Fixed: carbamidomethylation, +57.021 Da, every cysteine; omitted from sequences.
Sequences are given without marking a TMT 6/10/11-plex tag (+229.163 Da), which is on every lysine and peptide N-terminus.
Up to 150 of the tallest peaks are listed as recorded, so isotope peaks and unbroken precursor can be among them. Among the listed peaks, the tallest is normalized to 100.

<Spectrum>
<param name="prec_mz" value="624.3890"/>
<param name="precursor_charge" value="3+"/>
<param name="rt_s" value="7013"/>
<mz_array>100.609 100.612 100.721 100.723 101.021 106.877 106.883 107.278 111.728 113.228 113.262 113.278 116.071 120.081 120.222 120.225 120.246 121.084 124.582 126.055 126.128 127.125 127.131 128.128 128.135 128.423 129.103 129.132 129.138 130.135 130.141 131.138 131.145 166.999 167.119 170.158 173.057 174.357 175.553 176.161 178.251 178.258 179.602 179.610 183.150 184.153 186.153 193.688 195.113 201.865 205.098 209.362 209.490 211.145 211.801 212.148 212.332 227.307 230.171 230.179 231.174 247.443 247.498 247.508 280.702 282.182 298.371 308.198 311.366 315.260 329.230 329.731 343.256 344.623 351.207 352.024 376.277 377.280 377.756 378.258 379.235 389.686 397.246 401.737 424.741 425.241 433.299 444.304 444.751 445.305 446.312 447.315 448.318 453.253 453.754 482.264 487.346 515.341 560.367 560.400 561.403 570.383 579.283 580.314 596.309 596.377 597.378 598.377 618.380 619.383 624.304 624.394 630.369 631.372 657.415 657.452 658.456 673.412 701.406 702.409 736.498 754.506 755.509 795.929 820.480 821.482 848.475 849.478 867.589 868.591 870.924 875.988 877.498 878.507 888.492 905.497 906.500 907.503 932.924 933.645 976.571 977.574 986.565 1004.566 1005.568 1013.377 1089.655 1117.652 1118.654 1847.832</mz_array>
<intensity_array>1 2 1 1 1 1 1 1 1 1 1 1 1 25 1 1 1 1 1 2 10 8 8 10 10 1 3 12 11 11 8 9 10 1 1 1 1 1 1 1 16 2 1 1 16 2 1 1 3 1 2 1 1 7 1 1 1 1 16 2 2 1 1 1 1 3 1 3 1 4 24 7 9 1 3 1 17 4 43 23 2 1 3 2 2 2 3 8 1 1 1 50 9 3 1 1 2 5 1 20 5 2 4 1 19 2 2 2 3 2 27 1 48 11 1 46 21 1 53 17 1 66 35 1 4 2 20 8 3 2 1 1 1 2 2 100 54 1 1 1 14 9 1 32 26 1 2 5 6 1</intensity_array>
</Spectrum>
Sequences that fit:
- LTADAFGVLPPIAK: secure
Mods: only the fixed ones
Mass error: +6.3 ppm
Matched intensity: 86%
Cleavages seen: 13 of 13
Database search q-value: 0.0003
Source protein: Phosphoenolpyruvate carboxykinase (ATP) (pckA, B8FZX0)
Position in protein: 331-344
Taxon: Desulfitobacterium hafniense
Observed mass: 1870.145 Da
Specificity: one end was not made by the enzyme
Order not shown by the fragments: none
Explained peaks:
m/z 376.277: y1
m/z 447.315: y2
m/z 560.400: y3
m/z 280.702: y3 2+
m/z 657.452: y4
m/z 329.230: y4 2+
m/z 754.506: y5
m/z 377.756: y5 2+
m/z 867.589: y6
m/z 343.256: b1
m/z 444.304: b2
m/z 515.341: b3
m/z 630.369: b4
m/z 701.406: b5
m/z 848.475: b6
m/z 905.497: b7
m/z 1004.566: b8
m/z 1117.652: b9
m/z 315.260: a1
m/z 487.346: a3
m/z 673.412: a5
m/z 820.480: a6
m/z 877.498: a7
m/z 976.571: a8
m/z 1089.655: a9
m/z 618.380: p-H2O 3+
m/z 167.119: internal-PP-CO
m/z 183.150: internal-LP-CO
m/z 195.113: internal-PP
m/z 205.098: internal-FG
m/z 211.145: internal-LP
m/z 282.182: internal-PIA
m/z 308.198: internal-LPP
m/z 379.235: internal-PPIA
m/z 120.081: immonium F
m/z 230.171: tag ion
m/z 126.128: reporter ion
m/z 127.125: reporter ion
m/z 127.131: reporter ion
m/z 128.128: reporter ion
m/z 128.135: reporter ion
m/z 129.132: reporter ion
m/z 129.138: reporter ion
m/z 130.135: reporter ion
m/z 130.141: reporter ion
m/z 131.138: reporter ion
m/z 131.145: reporter ion
m/z 184.153: internal-LP-CO isotope
m/z 212.148: internal-LP isotope
m/z 231.174: tag ion isotope
m/z 329.731: y4 2+ isotope
m/z 377.280: y1 isotope
m/z 378.258: y5 2+ isotope
m/z 445.305: b2 isotope
m/z 448.318: y2 isotope
m/z 561.403: y3 isotope
m/z 631.372: b4 isotope
m/z 658.456: y4 isotope
m/z 702.409: b5 isotope
m/z 755.509: y5 isotope
m/z 821.482: a6 isotope
m/z 849.478: b6 isotope
m/z 868.591: y6 isotope
m/z 906.500: b7 isotope
m/z 907.503: b7 2nd isotope
m/z 977.574: a8 isotope
m/z 1005.568: b8 isotope
m/z 1118.654: b9 isotope

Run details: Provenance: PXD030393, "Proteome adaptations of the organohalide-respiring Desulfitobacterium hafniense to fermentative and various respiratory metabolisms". Sample: Desulfitobacterium hafniense DCB-2. Recorded for this sample: strain: DCB-2; material: cells; extract: OFF-Gel peptide fraction; fraction: 05. Proteolysis was carried out with trypsin. Spectra were acquired by HCD fragmentation; the instrument was Orbitrap Fusion Lumos.